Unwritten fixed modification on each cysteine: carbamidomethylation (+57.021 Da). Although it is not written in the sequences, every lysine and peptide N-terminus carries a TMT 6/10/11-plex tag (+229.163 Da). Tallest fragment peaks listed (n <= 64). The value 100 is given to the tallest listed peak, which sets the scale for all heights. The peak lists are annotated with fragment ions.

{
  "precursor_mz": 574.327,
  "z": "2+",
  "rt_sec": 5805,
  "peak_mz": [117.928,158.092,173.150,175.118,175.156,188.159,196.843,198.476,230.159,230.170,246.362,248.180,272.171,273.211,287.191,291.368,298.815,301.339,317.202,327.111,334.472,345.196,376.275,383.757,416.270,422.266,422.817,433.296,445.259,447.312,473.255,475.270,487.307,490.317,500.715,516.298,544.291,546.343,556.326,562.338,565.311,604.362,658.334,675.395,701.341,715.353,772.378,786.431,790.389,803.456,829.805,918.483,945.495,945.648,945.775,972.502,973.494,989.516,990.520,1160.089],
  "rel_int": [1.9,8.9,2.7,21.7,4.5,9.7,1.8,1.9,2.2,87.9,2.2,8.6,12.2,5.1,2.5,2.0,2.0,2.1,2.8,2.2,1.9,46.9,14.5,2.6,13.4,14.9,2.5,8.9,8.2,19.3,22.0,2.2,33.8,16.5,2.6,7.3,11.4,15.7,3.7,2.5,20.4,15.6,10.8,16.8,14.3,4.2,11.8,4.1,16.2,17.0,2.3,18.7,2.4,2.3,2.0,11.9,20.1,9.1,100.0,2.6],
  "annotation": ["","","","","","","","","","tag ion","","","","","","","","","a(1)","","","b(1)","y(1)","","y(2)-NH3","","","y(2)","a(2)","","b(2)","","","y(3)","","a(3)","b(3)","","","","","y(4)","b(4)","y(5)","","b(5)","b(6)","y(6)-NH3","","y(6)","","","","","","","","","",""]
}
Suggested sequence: DQANGGK
Assignment confidence: 99%
Not ruled out: none close
Modifications: only the fixed ones | Elemental formula: C42[13C]8H84N12[15N]2O16 | Explained intensity: 43% | Neutral mass: 1146.639 Da

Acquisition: Source species: Chlamydomonas reinhardtii. Recorded for this sample: method: TMT 6-plex, Q Exactive Plus. Protease used: trypsin. Fragmentation method: HCD.